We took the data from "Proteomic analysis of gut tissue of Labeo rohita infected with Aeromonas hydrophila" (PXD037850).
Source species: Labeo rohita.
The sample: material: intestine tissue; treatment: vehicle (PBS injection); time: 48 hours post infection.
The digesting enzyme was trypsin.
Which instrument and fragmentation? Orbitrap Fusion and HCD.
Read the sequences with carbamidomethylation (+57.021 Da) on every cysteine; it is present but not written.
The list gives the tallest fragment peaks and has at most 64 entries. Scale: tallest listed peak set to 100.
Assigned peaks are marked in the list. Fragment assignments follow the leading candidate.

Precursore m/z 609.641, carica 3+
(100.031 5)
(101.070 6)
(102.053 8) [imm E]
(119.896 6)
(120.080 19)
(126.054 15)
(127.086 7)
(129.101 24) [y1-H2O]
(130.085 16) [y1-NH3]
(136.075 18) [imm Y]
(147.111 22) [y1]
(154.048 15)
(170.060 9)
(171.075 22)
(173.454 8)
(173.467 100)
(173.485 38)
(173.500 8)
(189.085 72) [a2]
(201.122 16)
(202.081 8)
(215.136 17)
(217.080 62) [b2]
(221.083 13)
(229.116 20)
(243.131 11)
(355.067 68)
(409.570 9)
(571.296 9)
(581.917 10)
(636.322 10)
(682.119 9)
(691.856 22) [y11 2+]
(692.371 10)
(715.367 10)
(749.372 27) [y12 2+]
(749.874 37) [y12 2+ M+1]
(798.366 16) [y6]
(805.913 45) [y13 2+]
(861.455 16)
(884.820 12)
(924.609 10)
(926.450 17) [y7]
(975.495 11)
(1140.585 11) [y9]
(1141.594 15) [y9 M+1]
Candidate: SEIDLETIKDMYLEK (99%)
Mods: none
Molecular formula: C80H131N17O29S
Calculated monoisotopic mass: 1825.9019 Da
Matched intensity: 44%
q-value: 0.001
Protein: Annexin (ROHU_003274, A0A498NVQ5)
Organism: Labeo rohita
Neutral mass: 1825.901 Da